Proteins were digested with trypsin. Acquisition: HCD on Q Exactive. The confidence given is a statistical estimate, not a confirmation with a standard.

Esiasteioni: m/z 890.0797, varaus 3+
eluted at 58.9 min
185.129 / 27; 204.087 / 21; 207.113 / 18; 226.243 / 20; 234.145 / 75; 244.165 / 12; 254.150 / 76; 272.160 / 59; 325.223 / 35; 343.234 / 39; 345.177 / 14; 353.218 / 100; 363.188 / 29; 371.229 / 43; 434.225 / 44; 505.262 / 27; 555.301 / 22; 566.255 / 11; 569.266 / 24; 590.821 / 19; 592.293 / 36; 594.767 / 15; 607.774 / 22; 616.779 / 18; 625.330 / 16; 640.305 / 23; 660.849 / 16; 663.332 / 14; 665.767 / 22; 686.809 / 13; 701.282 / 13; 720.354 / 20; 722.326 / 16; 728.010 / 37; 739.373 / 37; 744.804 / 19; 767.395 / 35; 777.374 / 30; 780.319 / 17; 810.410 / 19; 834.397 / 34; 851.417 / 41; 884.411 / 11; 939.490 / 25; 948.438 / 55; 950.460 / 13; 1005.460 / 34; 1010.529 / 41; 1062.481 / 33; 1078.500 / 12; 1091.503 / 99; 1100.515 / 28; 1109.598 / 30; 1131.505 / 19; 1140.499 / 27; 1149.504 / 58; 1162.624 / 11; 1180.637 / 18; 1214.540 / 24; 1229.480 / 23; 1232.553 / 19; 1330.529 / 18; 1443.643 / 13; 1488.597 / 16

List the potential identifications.
LASVPSGGGGGVAVASATS(+79.97)GGGGGGGASAAESK
Confidence: 98%

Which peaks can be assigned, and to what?
b4-H2O+ 353.218
b3-H2O+ 254.150
y2+ 234.145
b3+ 272.160
y29++ 1149.504
y12+ 948.438
y4+ 434.225
b4+ 371.229
b13+ 1010.529
a4+ 343.234
y6+ 592.293
y10+ 834.397
y13+ 1005.460
y14+ 1062.481
b14+ 1109.598
y9+ 777.374
y3+ 363.188
y29-H3PO4++ 1100.515
y5+ 505.262
b2+ 185.129
y29-H2O++ 1140.499
b12+ 939.490
y15+ 1229.480
y16++ 665.767
y8+ 720.354
y16-H3PO4+ 1232.553
y15-H3PO4+ 1131.505
y18++ 744.804
b15+ 1180.637
y16-H3PO4++ 616.779
y16+ 1330.529
y19++ 780.319
y18+ 1488.597
y3-H2O+ 345.177
y7+ 663.332
y17++ 701.282
a3+ 244.165
y15-H3PO4++ 566.255
parent-NH3+++ 884.411
b15-H2O+ 1162.624

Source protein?
Large ribosomal subunit protein P2y (RPP2B, Q9SLF7), residues 62 to 94.

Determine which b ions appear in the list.
b2, b3, b4, b12, b13, b14 and b15.